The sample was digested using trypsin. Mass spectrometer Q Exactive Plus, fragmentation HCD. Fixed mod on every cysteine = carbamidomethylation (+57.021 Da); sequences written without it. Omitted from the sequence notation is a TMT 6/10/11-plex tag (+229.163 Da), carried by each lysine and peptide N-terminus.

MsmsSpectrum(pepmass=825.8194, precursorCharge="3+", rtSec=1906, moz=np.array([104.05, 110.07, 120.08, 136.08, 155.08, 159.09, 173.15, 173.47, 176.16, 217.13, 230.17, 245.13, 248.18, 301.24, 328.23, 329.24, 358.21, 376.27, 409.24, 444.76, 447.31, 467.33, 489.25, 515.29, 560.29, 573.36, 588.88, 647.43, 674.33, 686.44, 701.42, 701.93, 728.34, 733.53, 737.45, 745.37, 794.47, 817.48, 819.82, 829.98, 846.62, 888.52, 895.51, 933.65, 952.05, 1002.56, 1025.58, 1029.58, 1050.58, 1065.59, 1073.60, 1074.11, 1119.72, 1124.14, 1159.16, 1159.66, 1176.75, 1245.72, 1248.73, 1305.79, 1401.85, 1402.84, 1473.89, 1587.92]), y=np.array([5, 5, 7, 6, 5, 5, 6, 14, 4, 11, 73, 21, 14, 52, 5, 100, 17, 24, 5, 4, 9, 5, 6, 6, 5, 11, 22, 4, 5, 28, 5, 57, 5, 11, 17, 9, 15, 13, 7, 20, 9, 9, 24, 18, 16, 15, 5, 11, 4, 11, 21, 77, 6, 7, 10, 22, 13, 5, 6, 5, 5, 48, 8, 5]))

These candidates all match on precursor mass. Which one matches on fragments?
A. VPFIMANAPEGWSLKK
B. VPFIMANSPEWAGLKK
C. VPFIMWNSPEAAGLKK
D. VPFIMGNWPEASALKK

(A)

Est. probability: 0.99
Ion assignments:
376.27	y1
733.53	y2
846.62	y3
933.65	y4
467.33	y4++
1119.72	y5
1176.75	y6
588.88	y6++
1305.79	y7
1402.84	y8
701.93	y8++
1473.89	y9
737.45	y9++
1587.92	y10
794.47	y10++
829.98	y11++
895.51	y12++
952.05	y13++
1025.58	y14++
1074.11	y15++
329.24	b1
573.36	b3
686.44	b4
817.48	b5
888.52	b6
1002.56	b7
1073.60	b8
1050.58	b15++
1065.59	y15-NH3++
301.24	a1
819.82	p-H2O+++
217.13	internal-PF-CO
245.13	internal-PF
358.21	internal-PFI
489.25	internal-PFIM
560.29	internal-PFIMA
674.33	internal-PFIMAN
104.05	Imm-M
120.08	Imm-F
159.09	Imm-W
230.17	tag ion